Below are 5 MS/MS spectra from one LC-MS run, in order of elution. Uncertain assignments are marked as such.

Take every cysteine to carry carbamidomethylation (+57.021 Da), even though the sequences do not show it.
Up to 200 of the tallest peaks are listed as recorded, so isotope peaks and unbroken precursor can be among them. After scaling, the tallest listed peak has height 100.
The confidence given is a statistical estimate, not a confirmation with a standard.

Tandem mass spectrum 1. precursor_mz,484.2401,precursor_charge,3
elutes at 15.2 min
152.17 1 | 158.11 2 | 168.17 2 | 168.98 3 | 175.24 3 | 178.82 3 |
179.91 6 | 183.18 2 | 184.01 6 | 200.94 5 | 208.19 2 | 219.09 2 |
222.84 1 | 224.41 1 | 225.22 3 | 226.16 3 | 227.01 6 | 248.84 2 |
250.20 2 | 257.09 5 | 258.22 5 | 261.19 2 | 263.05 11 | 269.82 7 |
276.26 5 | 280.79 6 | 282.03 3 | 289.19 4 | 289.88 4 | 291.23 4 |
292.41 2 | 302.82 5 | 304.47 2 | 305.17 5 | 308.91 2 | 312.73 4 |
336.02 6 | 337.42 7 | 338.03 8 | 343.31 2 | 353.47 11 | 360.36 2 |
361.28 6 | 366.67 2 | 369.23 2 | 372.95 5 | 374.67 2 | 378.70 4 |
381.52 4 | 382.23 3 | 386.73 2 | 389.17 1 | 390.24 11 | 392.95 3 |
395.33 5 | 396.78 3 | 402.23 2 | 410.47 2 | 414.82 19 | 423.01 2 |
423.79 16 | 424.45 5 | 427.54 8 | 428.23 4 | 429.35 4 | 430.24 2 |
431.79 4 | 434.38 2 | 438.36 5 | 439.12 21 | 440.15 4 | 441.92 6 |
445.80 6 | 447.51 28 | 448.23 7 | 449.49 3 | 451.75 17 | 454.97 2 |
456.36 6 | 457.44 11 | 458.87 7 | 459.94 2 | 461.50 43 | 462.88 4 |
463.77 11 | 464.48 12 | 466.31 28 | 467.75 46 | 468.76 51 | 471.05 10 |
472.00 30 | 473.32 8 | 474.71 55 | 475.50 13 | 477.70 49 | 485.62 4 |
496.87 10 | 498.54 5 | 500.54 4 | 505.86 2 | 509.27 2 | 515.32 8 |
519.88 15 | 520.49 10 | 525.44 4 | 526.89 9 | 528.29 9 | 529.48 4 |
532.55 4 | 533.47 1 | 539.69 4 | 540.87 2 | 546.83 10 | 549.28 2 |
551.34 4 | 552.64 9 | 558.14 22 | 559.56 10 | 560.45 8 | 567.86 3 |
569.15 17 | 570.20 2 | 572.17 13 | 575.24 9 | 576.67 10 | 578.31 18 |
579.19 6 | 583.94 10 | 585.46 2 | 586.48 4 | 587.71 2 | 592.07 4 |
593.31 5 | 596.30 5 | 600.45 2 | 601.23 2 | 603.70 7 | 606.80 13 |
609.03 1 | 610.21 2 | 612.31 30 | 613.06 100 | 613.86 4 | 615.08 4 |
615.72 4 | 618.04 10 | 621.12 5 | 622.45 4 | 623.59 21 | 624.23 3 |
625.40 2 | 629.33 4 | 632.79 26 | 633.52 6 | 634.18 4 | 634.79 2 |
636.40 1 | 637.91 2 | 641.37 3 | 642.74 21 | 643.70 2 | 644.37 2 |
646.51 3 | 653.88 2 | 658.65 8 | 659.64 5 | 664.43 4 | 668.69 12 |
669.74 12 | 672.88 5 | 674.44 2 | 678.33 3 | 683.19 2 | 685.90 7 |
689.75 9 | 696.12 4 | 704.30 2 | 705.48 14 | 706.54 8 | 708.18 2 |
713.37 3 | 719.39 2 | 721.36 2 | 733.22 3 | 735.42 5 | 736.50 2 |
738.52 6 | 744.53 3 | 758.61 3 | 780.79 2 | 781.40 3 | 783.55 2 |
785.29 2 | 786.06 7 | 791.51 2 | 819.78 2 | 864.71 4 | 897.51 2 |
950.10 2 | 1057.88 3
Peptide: no reliable match

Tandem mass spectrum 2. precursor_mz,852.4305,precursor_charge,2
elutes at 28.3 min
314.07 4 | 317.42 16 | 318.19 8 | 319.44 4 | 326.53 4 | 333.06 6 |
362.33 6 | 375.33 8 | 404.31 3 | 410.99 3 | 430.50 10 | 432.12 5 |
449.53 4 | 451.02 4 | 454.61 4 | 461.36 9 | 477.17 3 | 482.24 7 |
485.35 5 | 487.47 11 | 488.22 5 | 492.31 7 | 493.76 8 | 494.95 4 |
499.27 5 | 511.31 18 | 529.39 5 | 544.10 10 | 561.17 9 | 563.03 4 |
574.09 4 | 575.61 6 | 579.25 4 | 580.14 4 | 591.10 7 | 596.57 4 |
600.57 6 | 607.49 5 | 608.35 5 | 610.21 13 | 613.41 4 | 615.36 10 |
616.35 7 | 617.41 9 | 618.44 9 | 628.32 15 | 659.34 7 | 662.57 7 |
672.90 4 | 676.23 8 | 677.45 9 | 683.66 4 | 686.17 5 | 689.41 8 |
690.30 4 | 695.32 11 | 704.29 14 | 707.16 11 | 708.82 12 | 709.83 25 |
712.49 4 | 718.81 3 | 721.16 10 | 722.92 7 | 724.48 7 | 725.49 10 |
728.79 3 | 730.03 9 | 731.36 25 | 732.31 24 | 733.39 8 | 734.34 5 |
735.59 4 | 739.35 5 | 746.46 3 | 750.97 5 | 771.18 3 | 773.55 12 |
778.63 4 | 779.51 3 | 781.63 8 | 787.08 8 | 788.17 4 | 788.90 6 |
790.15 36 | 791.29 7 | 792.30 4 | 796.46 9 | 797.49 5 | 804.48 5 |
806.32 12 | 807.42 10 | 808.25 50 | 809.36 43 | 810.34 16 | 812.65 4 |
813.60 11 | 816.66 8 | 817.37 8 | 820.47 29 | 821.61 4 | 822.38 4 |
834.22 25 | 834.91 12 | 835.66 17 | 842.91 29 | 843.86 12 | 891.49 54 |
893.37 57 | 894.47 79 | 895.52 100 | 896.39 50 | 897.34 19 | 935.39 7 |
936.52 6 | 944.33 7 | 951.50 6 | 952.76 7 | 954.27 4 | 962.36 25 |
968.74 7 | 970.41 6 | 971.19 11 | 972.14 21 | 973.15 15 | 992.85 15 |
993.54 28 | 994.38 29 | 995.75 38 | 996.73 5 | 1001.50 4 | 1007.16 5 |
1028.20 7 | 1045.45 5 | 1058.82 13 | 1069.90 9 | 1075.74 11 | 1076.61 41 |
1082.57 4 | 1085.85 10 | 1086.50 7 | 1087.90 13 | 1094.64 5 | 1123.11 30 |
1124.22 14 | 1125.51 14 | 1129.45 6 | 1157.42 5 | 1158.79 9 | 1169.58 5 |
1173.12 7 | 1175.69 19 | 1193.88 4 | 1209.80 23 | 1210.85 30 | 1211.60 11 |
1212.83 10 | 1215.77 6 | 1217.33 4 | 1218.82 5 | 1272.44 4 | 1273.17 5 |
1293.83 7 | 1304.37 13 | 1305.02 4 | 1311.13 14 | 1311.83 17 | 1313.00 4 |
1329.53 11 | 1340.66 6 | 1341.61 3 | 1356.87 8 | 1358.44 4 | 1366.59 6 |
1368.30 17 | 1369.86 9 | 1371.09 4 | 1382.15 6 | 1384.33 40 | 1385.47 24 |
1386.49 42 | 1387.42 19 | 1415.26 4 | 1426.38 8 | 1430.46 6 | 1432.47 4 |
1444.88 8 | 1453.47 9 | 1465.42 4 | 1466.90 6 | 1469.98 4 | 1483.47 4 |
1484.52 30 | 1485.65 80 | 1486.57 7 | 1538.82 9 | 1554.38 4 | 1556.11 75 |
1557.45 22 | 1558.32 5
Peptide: unknown

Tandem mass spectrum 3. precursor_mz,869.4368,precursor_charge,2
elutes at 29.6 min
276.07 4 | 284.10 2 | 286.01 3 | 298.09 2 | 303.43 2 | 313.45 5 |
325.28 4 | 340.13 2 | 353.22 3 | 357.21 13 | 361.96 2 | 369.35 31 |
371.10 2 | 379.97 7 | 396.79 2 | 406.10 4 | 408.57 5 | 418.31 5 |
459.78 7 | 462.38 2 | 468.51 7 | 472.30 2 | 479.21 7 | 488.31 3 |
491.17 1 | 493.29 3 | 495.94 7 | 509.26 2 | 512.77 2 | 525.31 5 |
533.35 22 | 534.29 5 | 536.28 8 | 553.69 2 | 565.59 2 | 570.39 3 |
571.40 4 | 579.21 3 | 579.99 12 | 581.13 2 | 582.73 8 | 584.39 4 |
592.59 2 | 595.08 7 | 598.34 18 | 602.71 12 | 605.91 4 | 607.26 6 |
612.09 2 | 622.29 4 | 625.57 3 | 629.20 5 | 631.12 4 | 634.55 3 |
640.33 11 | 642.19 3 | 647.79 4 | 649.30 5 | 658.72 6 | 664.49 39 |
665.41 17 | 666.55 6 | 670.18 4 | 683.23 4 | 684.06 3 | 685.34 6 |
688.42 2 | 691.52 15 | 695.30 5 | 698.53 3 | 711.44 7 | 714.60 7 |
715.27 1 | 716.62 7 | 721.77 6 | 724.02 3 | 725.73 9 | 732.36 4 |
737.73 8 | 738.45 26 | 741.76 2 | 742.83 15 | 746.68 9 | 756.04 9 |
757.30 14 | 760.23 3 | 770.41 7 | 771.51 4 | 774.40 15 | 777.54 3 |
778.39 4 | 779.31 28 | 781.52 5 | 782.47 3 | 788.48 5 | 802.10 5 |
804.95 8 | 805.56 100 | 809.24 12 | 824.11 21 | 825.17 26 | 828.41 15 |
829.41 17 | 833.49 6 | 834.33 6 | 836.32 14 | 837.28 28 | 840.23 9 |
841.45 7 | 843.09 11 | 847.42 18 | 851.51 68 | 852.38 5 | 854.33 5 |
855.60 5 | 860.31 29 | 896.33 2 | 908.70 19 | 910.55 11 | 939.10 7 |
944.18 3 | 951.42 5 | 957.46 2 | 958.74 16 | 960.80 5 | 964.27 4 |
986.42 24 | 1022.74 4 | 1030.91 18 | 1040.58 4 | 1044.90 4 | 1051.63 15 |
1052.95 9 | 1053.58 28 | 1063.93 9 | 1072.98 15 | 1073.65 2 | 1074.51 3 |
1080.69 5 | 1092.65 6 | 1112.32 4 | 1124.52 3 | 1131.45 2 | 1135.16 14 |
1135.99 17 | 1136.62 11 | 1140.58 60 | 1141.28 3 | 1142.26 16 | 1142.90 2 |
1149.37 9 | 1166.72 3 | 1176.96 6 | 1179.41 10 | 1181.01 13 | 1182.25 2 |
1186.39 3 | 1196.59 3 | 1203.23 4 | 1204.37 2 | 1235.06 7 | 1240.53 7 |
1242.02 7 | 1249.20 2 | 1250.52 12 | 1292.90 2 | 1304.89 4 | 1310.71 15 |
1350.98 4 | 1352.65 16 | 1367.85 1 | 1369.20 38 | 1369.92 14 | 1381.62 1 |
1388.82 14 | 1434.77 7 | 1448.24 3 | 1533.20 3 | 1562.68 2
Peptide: no peptide assigned

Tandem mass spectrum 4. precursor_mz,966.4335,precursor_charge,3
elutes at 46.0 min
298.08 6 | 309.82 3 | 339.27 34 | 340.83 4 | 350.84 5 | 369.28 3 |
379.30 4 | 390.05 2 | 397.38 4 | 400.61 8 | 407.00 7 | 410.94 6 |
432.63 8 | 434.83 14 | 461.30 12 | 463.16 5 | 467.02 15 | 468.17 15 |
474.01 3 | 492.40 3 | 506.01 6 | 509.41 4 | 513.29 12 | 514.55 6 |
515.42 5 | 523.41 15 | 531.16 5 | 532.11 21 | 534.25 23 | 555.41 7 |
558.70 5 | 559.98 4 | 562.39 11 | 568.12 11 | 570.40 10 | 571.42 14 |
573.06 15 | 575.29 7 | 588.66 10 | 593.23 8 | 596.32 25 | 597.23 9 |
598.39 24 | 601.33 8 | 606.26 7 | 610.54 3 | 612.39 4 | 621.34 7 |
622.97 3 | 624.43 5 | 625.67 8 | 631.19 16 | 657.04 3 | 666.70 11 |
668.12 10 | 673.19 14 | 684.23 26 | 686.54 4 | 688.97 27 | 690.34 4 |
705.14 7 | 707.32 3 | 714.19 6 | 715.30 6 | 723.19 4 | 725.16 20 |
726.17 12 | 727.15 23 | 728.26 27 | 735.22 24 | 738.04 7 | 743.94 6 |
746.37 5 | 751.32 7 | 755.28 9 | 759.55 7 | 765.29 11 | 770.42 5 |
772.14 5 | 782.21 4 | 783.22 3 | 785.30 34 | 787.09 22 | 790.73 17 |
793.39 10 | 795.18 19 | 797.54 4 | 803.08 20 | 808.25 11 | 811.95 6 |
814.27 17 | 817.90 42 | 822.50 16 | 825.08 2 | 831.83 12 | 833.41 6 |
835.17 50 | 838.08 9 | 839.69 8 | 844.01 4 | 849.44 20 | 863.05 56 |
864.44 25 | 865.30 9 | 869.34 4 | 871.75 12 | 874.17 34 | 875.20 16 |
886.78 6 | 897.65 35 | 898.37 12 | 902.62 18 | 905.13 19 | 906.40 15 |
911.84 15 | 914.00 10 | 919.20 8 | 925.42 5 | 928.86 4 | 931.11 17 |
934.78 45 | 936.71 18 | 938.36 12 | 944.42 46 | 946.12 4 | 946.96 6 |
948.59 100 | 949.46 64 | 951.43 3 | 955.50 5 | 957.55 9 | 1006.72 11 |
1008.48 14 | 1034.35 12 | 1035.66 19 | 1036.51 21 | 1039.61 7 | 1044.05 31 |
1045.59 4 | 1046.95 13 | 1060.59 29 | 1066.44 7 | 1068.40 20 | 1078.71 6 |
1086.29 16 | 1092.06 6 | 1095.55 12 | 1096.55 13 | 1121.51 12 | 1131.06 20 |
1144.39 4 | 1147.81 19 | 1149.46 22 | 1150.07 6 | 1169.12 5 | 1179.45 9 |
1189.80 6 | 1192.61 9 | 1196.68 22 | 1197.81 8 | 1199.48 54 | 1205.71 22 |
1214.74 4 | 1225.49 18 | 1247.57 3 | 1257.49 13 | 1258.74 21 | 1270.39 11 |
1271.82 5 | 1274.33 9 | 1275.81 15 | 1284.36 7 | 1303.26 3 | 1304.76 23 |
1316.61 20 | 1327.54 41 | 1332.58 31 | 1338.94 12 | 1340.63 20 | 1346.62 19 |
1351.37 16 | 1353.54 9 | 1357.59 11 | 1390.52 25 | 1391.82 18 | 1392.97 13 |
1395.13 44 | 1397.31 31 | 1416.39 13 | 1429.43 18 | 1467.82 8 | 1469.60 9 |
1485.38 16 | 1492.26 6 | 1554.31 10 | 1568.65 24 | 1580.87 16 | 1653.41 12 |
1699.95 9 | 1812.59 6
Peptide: not identified

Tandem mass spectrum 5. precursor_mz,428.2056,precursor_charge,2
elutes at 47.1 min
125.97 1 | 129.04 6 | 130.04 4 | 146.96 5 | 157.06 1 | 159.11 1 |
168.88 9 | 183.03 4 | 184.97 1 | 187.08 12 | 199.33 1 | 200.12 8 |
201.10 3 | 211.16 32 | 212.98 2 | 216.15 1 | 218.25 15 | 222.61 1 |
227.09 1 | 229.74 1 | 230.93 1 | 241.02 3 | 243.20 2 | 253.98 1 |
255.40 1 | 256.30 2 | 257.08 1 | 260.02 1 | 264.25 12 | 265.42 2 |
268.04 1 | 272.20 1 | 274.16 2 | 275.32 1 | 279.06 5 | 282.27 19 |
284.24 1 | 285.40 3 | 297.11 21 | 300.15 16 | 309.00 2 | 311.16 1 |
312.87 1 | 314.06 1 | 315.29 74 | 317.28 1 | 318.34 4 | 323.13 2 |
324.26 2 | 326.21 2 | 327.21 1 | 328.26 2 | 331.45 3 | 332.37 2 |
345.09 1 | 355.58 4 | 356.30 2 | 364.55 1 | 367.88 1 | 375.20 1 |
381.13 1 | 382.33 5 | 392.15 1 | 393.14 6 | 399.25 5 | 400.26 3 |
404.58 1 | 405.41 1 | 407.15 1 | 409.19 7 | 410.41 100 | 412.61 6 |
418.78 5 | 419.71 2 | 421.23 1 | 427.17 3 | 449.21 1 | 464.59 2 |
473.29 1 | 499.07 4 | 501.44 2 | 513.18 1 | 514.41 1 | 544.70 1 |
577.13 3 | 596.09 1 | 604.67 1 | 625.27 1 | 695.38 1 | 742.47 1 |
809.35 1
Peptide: none found

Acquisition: The study covers Acetobacterium wieringae and Anaerotignum neopropionicum DSM 3847. Experimental condition: strain: Acetobacterium wieringae strain JM + Anaerotignum neopropionicum DSM 3847; material: cell pellet; treatment: carbon monoxide with 20 mM acetate; medium: basal medium with 1 mM formate, 0.1 g/L yeast extract, 20 mM acetate, CO/N2/CO2 (50:30:20) headspace; time: day 15; extract: SDS lysate, in-gel trypsin digest; fraction: gel slice 2. Protein cleavage by trypsin. Acquired on LTQ Orbitrap with CID. Fragments were measured at unit resolution, so match them within 0.5 m/z.